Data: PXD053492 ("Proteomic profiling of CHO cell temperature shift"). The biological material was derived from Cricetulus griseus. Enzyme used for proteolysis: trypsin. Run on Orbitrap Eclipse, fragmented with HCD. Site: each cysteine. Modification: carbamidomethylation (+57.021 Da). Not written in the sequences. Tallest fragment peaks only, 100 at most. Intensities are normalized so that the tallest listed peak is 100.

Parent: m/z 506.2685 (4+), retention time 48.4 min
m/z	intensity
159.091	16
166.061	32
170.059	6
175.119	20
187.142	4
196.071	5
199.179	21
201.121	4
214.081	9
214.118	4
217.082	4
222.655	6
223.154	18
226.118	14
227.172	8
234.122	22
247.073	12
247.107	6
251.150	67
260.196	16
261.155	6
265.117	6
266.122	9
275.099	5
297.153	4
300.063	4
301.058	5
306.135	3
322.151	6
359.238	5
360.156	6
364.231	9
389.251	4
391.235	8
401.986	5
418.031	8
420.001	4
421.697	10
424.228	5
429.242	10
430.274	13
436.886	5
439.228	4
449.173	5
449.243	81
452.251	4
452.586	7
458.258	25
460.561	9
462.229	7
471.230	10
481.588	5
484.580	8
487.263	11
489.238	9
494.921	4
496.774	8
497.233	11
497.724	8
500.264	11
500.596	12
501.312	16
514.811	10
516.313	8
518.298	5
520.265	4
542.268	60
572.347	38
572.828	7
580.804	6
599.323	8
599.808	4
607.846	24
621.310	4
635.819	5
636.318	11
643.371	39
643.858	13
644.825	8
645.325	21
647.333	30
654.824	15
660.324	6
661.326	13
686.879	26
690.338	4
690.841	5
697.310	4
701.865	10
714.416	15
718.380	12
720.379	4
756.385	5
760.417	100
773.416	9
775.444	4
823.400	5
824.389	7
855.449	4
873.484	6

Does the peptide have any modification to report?
No, nothing to report.

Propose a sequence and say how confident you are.
HGAPGPSHTVAAPQAAAAAALR (0.99)

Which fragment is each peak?
ion	m/z
y1	175.119
y3	359.238
y4	430.274
y5	501.312
y6	572.347
y8	714.416
b3	266.122
b9(2+)	421.697
b10(2+)	471.230
b12(2+)	542.268
b14(2+)	654.824
b14(3+)	436.886
b15(2+)	690.338
b15(3+)	460.561
b9-H2O	824.389
b10-H2O(2+)	462.229
b19-H2O(2+)	823.400
b15(2+) 13C	690.841
Another precursor seems to contribute: IHLEELTR [z=2] - b2 251.150, b3 364.231, y3 389.251, y5 647.333, y6 760.417